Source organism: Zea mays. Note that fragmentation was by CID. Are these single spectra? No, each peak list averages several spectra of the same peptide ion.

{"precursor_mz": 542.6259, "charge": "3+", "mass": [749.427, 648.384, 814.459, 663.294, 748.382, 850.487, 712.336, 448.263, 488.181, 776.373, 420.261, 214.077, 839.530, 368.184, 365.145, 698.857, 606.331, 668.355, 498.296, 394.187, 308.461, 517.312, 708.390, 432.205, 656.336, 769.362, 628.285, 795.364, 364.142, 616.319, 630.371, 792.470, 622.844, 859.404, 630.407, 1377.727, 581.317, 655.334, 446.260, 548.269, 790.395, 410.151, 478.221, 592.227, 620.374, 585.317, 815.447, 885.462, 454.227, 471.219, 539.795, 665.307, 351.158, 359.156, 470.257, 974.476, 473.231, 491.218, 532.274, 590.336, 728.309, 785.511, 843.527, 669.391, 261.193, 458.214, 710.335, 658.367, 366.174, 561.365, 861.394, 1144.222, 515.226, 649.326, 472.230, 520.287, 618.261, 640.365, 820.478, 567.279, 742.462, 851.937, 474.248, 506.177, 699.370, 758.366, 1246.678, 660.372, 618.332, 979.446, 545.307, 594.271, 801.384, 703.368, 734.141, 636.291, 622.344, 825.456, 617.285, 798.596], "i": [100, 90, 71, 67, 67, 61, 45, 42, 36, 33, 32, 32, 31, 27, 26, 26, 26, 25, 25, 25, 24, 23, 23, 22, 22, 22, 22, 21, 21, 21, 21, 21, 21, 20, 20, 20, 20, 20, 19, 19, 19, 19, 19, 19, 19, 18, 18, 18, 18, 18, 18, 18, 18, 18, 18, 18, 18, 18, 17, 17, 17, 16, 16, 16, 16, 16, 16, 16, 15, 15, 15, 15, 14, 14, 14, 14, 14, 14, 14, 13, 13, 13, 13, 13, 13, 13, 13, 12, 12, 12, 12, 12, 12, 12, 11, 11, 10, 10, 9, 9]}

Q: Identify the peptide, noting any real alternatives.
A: {"FTDIADLTTSLSTLK": "firm"}

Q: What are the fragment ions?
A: 364.142 is b3, 448.263 is y4, 539.795 is y10^2, 548.269 is b5, 561.365 is y5, 622.844 is y12-H2O^2, 630.371 is y6-H2O, 648.384 is y6, 663.294 is b6, 748.382 is a7, 749.427 is y7, 758.366 is b7-H2O, 776.373 is b7, 850.487 is y8, 859.404 is b8-H2O, 1377.727 is y13

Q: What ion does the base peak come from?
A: m/z 749.427: y7, the last 7 residues (TSLSTLK), charge 1+.

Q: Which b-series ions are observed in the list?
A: b3, b5, b6 and b7.